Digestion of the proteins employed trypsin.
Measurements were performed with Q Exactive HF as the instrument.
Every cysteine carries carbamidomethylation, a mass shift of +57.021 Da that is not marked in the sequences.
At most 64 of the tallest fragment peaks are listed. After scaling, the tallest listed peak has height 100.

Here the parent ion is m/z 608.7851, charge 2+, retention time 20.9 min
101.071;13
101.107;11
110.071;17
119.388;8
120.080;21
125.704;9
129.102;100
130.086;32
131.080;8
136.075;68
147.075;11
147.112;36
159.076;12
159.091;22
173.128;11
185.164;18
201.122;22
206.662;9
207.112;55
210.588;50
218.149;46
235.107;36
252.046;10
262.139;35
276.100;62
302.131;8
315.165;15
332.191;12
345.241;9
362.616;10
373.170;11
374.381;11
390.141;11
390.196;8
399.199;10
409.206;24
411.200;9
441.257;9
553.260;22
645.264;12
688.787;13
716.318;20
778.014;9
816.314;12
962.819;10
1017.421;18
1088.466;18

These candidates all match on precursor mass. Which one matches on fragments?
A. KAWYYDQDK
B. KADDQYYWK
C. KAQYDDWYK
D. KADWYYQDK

D. b and y ions that find a matching peak: 5 for A, 4 for B, 3 for C and 8 for D.

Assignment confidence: very strong, 99%
Explained peaks:
- y1-H2O, 129.10
- imm. Y, 136.08
- y1, 147.11
- y2, 262.14
- y1-NH3, 130.09
- y4, 553.26
- imm. W, 159.09
- y5, 716.32
- y7, 1017.42
- y8, 1088.47
- b3, 315.17
- imm. Q, 101.07
- y3-NH3, 373.17
- a1, 101.11
- y3, 390.20